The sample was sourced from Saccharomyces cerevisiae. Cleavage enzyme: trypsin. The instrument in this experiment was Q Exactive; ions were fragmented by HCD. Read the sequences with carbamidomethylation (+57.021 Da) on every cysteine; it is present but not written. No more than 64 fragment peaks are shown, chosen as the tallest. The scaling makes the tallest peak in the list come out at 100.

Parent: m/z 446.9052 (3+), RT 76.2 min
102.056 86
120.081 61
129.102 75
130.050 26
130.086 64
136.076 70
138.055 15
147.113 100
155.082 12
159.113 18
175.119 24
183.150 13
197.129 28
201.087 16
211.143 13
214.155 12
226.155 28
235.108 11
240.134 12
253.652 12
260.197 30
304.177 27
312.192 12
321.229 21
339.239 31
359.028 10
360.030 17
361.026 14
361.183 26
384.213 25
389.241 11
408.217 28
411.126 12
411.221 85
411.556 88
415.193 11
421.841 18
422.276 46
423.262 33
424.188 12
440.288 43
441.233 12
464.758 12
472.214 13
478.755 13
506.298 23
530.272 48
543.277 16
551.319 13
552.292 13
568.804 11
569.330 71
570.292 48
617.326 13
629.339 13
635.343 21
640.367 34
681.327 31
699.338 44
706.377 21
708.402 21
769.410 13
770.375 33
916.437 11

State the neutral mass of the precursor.
First m/z − 1.00728, then × 3: 1337.694 Da.

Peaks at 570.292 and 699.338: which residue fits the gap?
Peak-to-peak difference 129.046; matches glutamate (E), residue mass 129.043.

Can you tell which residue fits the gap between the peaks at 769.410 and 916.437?
The two peaks differ by 147.027; this matches methionine (M) with oxidation, residue mass 147.035.

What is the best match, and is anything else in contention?
KPLTEAEM[Oxidation]YLK
Confidence in the match: 99%
Other possibilities: -

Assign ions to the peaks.
147.113 y1, 260.197 y2, 423.262 y3, 570.292 y4, 699.338 y5, 770.375 y6, 226.155 b2, 339.239 b3, 440.288 b4, 569.330 b5, 640.367 b6, 769.410 b7, 916.437 b8, 129.102 y1-18, 130.086 y1-17, 506.298 y4-64, 635.343 y5-64, 681.327 y5-18, 706.377 y6-64, 321.229 b3-18, 422.276 b4-18, 551.319 b5-18, 441.233 precursor-17^3+, 183.150 PL-28 internal, 201.087 EA internal, 211.143 PL internal, 312.192 PLT internal, 424.188 M[Oxidation]YL internal, 102.056 E immonium, 136.076 Y immonium

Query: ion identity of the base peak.
The ion at m/z 147.113 is y1, corresponding to the last residue (K), charge 1+.

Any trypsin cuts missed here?
Missed sites: 0.

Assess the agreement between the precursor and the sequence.
Error +2.7 ppm vs. calculated m/z 446.9040.

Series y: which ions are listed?
y1, y2, y3, y4, y5 and y6.